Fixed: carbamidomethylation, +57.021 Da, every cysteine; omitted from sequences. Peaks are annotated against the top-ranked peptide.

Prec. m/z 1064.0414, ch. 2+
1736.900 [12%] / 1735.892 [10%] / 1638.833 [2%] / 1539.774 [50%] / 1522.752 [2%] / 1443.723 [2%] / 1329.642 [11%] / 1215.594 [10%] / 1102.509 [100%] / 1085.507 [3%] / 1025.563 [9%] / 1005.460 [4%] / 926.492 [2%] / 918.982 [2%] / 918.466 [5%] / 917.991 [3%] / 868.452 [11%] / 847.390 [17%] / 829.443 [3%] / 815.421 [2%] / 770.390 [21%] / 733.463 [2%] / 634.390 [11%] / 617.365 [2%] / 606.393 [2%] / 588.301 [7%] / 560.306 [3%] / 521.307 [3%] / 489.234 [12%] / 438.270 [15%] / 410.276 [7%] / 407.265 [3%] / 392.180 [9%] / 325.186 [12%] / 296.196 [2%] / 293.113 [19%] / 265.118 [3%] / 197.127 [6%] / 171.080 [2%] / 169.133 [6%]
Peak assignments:
internal VP-CO	169.13
internal VP	197.13
a(2)+	265.12
b(2)+	293.11
internal VPV	296.20
internal PLN	325.19
b(3)+	392.18
internal PVPL	407.27
internal PLNI	438.27
b(4)+	489.23
internal PVPLN	521.31
a(5)+	560.31
b(5)+	588.30
internal PVPLNI	634.39
y(15)++	770.39
y(8)+	847.39
y(17)++	868.45
y(18)++	917.99
y(10)+	1005.46
b(9)+	1025.56
y(11)+	1102.51
y(12)+	1215.59
y(13)+	1329.64
y(15)-NH3+	1522.75
y(15)+	1539.77
y(16)+	1638.83
y(17)+	1735.89
y(17)+ isotope	1736.90
Ranking:
* YEVPVPLNIPSAPSSTNEGR [fairly high]
Molecular formula: C93H147N25O32
Explained intensity: 92%
Backbone bonds with an ion: 9 of 19
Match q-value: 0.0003
From protein: Sucrase-isomaltase, intestinal (Mgam, A0A571BF69)
Measured neutral mass: 2126.068 Da
Residues the ladder does not order: Y1-E2, P6-L7, S11-A12, P13-R20

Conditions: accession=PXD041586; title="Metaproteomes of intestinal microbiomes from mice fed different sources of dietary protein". Recorded for this sample: strain: C57BL/6J; material: feces; treatment: 20% casein protein diet. Protease: trypsin. Acquisition details: instrument Q Exactive HF, fragmentation HCD.